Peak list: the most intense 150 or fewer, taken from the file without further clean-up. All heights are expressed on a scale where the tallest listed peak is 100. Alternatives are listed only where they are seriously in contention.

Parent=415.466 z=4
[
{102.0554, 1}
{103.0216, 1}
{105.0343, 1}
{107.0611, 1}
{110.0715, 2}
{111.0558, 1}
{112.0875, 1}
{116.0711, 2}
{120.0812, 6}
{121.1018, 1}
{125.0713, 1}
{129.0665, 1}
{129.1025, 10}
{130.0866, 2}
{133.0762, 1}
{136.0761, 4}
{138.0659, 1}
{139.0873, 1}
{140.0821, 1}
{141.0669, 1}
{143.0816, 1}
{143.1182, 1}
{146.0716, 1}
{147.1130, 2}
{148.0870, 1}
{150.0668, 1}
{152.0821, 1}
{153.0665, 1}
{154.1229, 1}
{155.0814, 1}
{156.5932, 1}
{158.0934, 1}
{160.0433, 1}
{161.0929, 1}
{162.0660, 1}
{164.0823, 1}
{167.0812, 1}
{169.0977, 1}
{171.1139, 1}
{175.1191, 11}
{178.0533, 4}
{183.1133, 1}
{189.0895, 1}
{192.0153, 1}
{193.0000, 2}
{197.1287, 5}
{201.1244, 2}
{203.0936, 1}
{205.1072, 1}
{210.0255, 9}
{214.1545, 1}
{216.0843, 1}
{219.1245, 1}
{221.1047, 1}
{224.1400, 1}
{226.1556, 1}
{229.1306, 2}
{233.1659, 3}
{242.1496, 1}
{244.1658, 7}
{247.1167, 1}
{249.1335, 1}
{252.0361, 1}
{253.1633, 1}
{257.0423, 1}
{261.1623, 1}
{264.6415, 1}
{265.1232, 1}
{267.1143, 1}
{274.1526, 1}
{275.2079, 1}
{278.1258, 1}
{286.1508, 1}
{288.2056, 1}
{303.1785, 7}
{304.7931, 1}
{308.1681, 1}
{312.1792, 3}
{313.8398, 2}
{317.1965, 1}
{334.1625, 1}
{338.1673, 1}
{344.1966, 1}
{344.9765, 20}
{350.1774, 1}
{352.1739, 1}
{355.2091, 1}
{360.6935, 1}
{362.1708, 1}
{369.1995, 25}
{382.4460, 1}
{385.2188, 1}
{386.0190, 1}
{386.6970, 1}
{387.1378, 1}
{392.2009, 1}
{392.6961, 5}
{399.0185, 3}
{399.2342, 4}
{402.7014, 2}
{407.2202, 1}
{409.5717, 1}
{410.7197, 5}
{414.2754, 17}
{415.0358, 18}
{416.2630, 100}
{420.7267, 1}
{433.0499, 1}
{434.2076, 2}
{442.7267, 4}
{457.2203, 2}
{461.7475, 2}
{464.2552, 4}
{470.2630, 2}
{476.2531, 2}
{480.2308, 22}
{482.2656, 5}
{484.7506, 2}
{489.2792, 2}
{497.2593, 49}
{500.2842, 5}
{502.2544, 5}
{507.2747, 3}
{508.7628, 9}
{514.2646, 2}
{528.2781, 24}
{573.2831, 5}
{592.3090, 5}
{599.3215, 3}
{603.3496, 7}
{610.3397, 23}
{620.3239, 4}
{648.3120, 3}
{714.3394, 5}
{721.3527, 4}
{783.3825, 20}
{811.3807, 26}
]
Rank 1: QLKEQQM[+15.9949]FIQGHR
Confidence: probable, 90%
Alternatives: none
PTMs: oxidation on M7
Monoisotopic mass: 1657.8359 Da
Bonds covered: 6 of 12
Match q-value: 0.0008
Protein match: Translocon Sec61/SecY plug domain-containing protein (CHLRE_03g171350v5, A8IEL6)
Position in protein: 394-406
Species: Chlamydomonas reinhardtii
Observed mass: 1657.835 Da
What each peak is:
* 497.2593 = y4
* 369.1995 = y3
* 610.3397 = y5
* 480.2308 = y4-NH3
* 175.1191 = y1
* 120.0812 = immonium F
* 482.2656 = b4-NH3
* 573.2831 = b9-NH3++
* 312.1792 = y2
* 110.0715 = immonium H
* 514.2646 = int KEQQ
* 158.0934 = y1-NH3
* 102.0554 = immonium E
* 352.1739 = y3-NH3
* 214.1545 = a2
* 112.0875 = immonium R-NH3
* 224.1400 = b2-H2O
* 249.1335 = y4++
* 242.1496 = b2
* 156.5932 = y2++

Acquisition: Sample source (organism): Chlamydomonas reinhardtii. Conditions of this sample: material: isolated lipid droplets; treatment: nitrogen starvation; genotype: abhd1-1 knockout. The proteins underwent trypsin digestion. Spectra were acquired on Q Exactive HF.